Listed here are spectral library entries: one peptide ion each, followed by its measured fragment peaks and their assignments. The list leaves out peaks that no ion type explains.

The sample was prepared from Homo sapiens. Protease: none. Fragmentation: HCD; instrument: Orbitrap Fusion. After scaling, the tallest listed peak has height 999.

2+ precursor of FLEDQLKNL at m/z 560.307
84.044 ... 53 imm. E-H2O,
84.081 ... 188 imm. K-NH3,
86.096 ... 999 imm. L/I,
87.055 ... 35 imm. N,
101.071 ... 78 imm. Q,
102.055 ... 30 imm. E,
120.081 ... 973 imm. F,
132.102 ... 63 y1+,
215.139 ... 24 int(LE-CO),
229.119 ... 48 y2-NH3+,
233.165 ... 561 a2+,
242.187 ... 39 int(LK),
243.134 ... 37 int(LE),
244.093 ... 100 int(DQ),
246.145 ... 100 y2+,
261.160 ... 233 b2+,
355.125 ... 100 int(EDQ-H2O),
357.177 ... 29 int(DQL),
357.214 ... 18 y3-NH3+,
373.136 ... 110 int(EDQ),
374.240 ... 123 y3+,
390.202 ... 36 b3+,
486.220 ... 56 int(LEDQ),
487.325 ... 43 y4+,
494.759 ... 69 b8++,
505.230 ... 24 b4+,
551.302 ... 52 p-H2O++,
551.796 ... 76 p-NH3++,
598.361 ... 21 y5-NH3+,
633.288 ... 32 b5+,
728.359 ... 51 b6-H2O+,
729.346 ... 45 b6-NH3+,
730.410 ... 80 y6+,
746.372 ... 78 b6+,
841.439 ... 45 y7-H2O+,
842.429 ... 56 y7-NH3+,
859.452 ... 298 y7+,
955.512 ... 18 y8-NH3+,
971.485 ... 21 b8-NH3+,
972.534 ... 41 y8+,
988.510 ... 52 b8+
How sure: confident

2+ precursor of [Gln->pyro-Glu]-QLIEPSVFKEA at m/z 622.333
86.096 ... 461 imm. L/I,
102.055 ... 51 imm. E,
120.081 ... 121 imm. F,
197.128 ... 50 a2+,
201.087 ... 64 y2-H2O+,
219.098 ... 50 y2+,
310.213 ... 146 a3+,
338.208 ... 291 b3+,
347.192 ... 101 y3+,
389.211 ... 164 y7++,
431.229 ... 65 int(PSVF),
467.251 ... 296 b4+,
494.261 ... 221 y4+,
510.276 ... 58 y9++,
688.367 ... 57 int(PSVFKE),
732.395 ... 114 b7-H2O+,
777.414 ... 999 y7+,
897.472 ... 65 b8+,
906.457 ... 130 y8+,
1154.613 ... 95 b10+
How sure: confident

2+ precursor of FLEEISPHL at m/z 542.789
84.044 ... 71 imm. E-H2O,
86.096 ... 841 imm. L/I,
102.055 ... 44 imm. E,
110.071 ... 183 imm. H,
120.081 ... 999 imm. F,
132.102 ... 152 y1+,
173.128 ... 77 int(IS-CO),
183.113 ... 23 int(IS-H2O),
201.123 ... 49 int(IS),
207.124 ... 61 int(PH-CO),
215.139 ... 73 int(LE-CO),
231.098 ... 27 int(EE-CO),
233.165 ... 623 a2+,
235.119 ... 205 int(PH),
241.082 ... 28 int(EE-H2O),
243.134 ... 82 int(LE),
251.151 ... 75 y2-H2O+,
259.093 ... 43 int(EE),
261.160 ... 307 b2+,
269.161 ... 289 y2+,
348.203 ... 31 y3-H2O+,
366.214 ... 325 y3+,
372.175 ... 24 int(LEE),
390.203 ... 80 b3+,
412.711 ... 29 y7++,
435.235 ... 32 y4-H2O+,
453.246 ... 236 y4+,
519.245 ... 86 b4+,
533.780 ... 32 p-H2O++,
566.329 ... 117 y5+,
632.329 ... 91 b5+,
677.362 ... 49 y6-H2O+,
695.371 ... 163 y6+,
719.362 ... 28 b6+,
806.404 ... 102 y7-H2O+,
824.414 ... 644 y7+,
937.497 ... 62 y8+
How sure: confident

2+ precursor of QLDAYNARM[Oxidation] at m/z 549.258
84.044 ... 127 imm. Q-NH3,
86.096 ... 102 imm. L/I,
88.039 ... 65 imm. D,
101.071 ... 70 a1+,
112.087 ... 28 imm. R-NH3,
136.076 ... 169 imm. Y,
158.093 ... 13 int(NA-CO),
159.076 ... 31 int(DA-CO),
166.053 ... 43 y1+,
186.087 ... 17 int(NA),
187.071 ... 24 int(DA),
207.113 ... 30 int(AY-CO),
214.155 ... 164 a2+,
224.139 ... 67 b2-H2O+,
225.123 ... 131 b2-NH3+,
235.108 ... 16 int(AY),
242.150 ... 71 b2+,
258.156 ... 17 y2-CH4SO+,
278.114 ... 47 int(YN),
322.155 ... 48 y2+,
329.193 ... 42 y3-CH4SO+,
339.166 ... 74 b3-H2O+,
340.150 ... 183 b3-NH3+,
349.151 ... 12 int(AYN),
357.178 ... 21 b3+,
371.170 ... 14 y6++,
393.192 ... 102 y3+,
410.204 ... 38 b4-H2O+,
411.188 ... 149 b4-NH3+,
428.214 ... 13 b4+,
428.685 ... 26 y7++,
443.236 ... 122 y4-CH4SO+,
457.729 ... 12 b8-H2O++,
466.733 ... 40 b8++,
490.209 ... 32 y4-NH3+,
505.251 ... 13 int(YNAR),
507.235 ... 314 y4+,
540.251 ... 999 p-H2O++,
574.251 ... 56 b5-NH3+,
606.300 ... 167 y5-CH4SO+,
653.272 ... 30 y5-NH3+,
670.298 ... 321 y5+,
677.337 ... 161 y6-CH4SO+,
687.307 ... 26 b6-H2O+,
688.297 ... 22 b6-NH3+,
741.335 ... 147 y6+,
759.332 ... 16 b7-NH3+,
792.363 ... 286 y7-CH4SO+,
838.350 ... 31 y7-H2O+,
839.341 ... 19 y7-NH3+,
856.361 ... 374 y7+,
905.447 ... 27 y8-CH4SO+,
915.432 ... 19 b8-NH3+,
969.445 ... 30 y8+
How sure: confident

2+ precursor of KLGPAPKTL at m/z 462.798
84.080 ... 999 imm. K-NH3,
86.096 ... 250 imm. L/I,
101.107 ... 99 a1+,
132.101 ... 79 y1+,
215.138 ... 58 y2-H2O+,
224.175 ... 59 b2-H2O+,
225.159 ... 24 b2-NH3+,
226.118 ... 57 int(GPA),
233.149 ... 186 y2+,
242.186 ... 60 b2+,
268.167 ... 34 int(LGP),
297.192 ... 21 int(APK),
299.207 ... 34 b3+,
309.192 ... 46 int(PKT-H2O),
323.171 ... 20 int(GPAP),
327.203 ... 54 int(PKT),
339.202 ... 47 int(LGPA),
361.245 ... 34 y3+,
388.244 ... 25 b8-H2O++,
397.251 ... 54 b8++,
398.240 ... 21 int(APKT),
439.303 ... 32 a5+,
440.288 ... 63 y4-H2O+,
453.792 ... 106 p-H2O++,
458.297 ... 234 y4+,
467.297 ... 90 b5+,
564.350 ... 29 b6+,
626.388 ... 61 y6+,
665.398 ... 32 y7-H2O+,
683.408 ... 213 y7+,
692.445 ... 203 b7+,
796.495 ... 100 y8+
How sure: confident

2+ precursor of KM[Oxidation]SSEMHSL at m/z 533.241
84.081 ... 999 imm. K-NH3,
86.097 ... 53 imm. L/I,
101.108 ... 65 a1+,
104.053 ... 18 imm. M,
110.072 ... 363 imm. H,
212.141 ... 42 b2-CH4SO+,
219.135 ... 38 y2+,
276.139 ... 21 b2+,
338.185 ... 42 y3-H2O+,
356.195 ... 59 y3+,
424.179 ... 79 b7++,
467.695 ... 59 b8++,
487.241 ... 22 y4+,
501.244 ... 77 p-CH4SO++,
524.239 ... 92 p-H2O++,
579.250 ... 26 b5+,
646.293 ... 35 b6-CH4SO+,
710.290 ... 99 b6+,
772.335 ... 24 y7-H2O+,
790.346 ... 47 y7+,
847.353 ... 21 b7+,
873.382 ... 33 y8-CH4SO+,
937.383 ... 51 y8+
How sure: confident